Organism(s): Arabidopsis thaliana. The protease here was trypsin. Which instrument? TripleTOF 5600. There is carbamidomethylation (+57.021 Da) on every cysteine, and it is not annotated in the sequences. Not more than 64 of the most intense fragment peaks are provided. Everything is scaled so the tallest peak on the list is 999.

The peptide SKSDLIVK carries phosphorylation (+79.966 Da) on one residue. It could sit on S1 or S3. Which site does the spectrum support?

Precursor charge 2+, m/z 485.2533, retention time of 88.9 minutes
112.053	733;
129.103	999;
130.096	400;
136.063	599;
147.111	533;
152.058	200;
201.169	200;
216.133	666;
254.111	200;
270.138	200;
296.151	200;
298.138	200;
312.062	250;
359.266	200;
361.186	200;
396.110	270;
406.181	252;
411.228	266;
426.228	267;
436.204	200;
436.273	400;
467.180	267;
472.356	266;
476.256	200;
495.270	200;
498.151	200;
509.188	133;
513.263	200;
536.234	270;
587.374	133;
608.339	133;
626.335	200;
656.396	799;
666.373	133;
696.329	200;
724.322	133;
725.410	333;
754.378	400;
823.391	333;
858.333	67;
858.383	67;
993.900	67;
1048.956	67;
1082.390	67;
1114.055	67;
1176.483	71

The modification is placed on S3, which gives SKS[+79.9663]DLIVK. The signal assigned to b2 at 216.133 and y6 at 754.378 is compatible with S3 and not with S1.

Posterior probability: 99%
Annotated peaks:
| m/z | ion |
|---|---|
| 129.103 | y1-18 |
| 656.396 | y6-98 |
| 216.133 | b2 |
| 147.111 | y1 |
| 436.273 | precursor-98^2 |
| 754.378 | y6 |
| 725.410 | b7-98 |
| 823.391 | b7 |
| 472.356 | y4 |
| 359.266 | y3 |
| 476.256 | precursor-18^2 |
| 498.151 | b4 |
| 513.263 | b5-98 |
| 696.329 | a6 |
| 587.374 | y5 |
| 724.322 | b6 |